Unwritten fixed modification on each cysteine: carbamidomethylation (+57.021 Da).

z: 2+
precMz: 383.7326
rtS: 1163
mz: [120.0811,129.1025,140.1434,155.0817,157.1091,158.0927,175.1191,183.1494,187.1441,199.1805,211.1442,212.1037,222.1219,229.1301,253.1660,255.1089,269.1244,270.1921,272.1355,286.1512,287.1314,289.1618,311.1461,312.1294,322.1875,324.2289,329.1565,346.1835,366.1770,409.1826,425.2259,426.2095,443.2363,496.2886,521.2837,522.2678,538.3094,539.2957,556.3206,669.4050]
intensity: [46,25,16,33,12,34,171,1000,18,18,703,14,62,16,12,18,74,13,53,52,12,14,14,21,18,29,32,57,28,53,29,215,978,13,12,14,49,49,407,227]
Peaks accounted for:
y1: 175.1191
y2: 289.1618
y3: 346.1835
y4: 443.2363
y4^2: 222.1219
y5: 556.3206
y6: 669.4050
b2: 211.1442
b3: 324.2289
y1-18: 157.1091
y1-17: 158.0927
y2-17: 272.1355
y3-17: 329.1565
y4-18: 425.2259
y4-17: 426.2095
y5-17: 539.2957
a2: 183.1494
internal-PG: 155.0817
internal-PGN: 269.1244
Possible peptides:
- PLLPGNR (almost certain)
Calculated mass: 765.4497 Da | Precursor mass error: +1.2 ppm | Protein match: DNA-dependent protein kinase catalytic subunit (PRKDC, P78527) | Position in protein: 1196-1202 | Cleavage: one end was not made by the enzyme | Stretches of unproven order: none

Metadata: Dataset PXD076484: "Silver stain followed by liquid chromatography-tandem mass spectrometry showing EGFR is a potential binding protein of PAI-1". The sample material stems from Homo sapiens. Sample details: strain: Panc-1; material: pancreatic ductal adenocarcinoma cells; treatment: pull-down with bait Flag-PAI-1; extract: anti-Flag immunoprecipitate. Peptides were generated by digestion with trypsin. Instrument used: Q Exactive Plus. Fragmentation used: HCD.